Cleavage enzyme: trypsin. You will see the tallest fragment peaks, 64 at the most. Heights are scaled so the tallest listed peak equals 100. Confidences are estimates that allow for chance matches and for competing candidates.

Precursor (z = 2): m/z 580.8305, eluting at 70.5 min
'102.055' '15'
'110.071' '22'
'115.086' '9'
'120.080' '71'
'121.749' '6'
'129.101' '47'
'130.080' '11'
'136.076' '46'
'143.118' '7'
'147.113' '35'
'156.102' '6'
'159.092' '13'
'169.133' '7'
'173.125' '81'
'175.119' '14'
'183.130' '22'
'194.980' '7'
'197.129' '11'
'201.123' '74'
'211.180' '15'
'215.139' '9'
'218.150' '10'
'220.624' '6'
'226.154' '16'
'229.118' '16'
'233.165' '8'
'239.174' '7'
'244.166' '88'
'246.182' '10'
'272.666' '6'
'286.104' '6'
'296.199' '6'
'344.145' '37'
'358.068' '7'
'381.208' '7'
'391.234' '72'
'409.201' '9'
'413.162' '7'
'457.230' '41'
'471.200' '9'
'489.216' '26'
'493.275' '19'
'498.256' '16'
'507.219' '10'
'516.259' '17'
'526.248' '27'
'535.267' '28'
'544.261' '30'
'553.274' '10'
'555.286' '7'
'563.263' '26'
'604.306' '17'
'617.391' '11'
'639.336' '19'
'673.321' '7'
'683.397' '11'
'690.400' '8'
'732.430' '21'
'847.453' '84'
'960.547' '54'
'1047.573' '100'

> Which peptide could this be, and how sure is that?
ISIDDLLFPK
Conf.: secure

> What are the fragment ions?
ion	m/z
y1	147.113
y2	244.166
y3	391.234
y6	732.430
y7	847.453
y8	960.547
y9	1047.573
b2	201.123
b5	544.261
y1-H2O	129.101
y2-H2O	226.154
b3-H2O	296.199
b5-H2O	526.248
b6-H2O	639.336
int(ID)	229.118
int(IDD)	344.145
int(IDDL)	457.230
immonium F	120.080

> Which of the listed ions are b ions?
b2 and b5.